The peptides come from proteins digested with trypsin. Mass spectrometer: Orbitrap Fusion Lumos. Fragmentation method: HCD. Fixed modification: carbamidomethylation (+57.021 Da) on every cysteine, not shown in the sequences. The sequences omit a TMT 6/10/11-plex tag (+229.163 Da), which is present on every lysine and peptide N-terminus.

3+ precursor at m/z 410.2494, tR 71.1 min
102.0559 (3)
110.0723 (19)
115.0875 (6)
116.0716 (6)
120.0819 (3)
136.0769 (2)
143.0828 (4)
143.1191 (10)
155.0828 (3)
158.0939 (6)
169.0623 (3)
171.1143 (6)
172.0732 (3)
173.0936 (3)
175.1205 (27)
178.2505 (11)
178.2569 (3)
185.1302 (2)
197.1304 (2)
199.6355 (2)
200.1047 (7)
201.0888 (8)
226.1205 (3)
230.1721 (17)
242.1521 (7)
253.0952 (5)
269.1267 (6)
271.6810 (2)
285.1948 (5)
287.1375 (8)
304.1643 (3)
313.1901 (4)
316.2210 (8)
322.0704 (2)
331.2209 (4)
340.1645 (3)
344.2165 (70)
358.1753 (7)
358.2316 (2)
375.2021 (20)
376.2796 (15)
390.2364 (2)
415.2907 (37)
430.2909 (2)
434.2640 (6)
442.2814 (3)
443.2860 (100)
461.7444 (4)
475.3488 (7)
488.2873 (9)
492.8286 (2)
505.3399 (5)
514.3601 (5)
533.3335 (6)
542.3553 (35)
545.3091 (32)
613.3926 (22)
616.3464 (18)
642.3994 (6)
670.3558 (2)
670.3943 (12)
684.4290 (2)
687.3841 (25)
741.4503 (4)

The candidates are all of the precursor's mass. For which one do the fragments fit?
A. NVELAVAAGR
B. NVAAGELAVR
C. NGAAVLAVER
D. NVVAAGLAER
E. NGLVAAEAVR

D fits best. Matched ions (b and y): 3 for A, 3 for B, 3 for C, 13 for D and 6 for E.

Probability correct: 99%
Ion assignments:
mz,ion
102.0559,immonium E
115.0875,AA-CO internal
143.0828,AA internal
143.1191,VA-CO internal
158.0939,y1-NH3
171.1143,VA internal
173.0936,AE-CO internal
175.1205,y1
185.1302,LA internal
200.1047,AAG internal
201.0888,AE internal
230.1721,tag ion
242.1521,VAA internal
287.1375,y2-NH3
304.1643,y2
313.1901,AAGL internal
316.2210,a1
344.2165,b1
358.1753,y3-NH3
375.2021,y3
415.2907,a2
434.2640,y9-H2O²⁺
443.2860,b2
488.2873,y4
514.3601,a3
542.3553,b3
545.3091,y5
613.3926,b4
616.3464,y6
670.3558,y7-NH3
684.4290,b5
687.3841,y7
741.4503,b6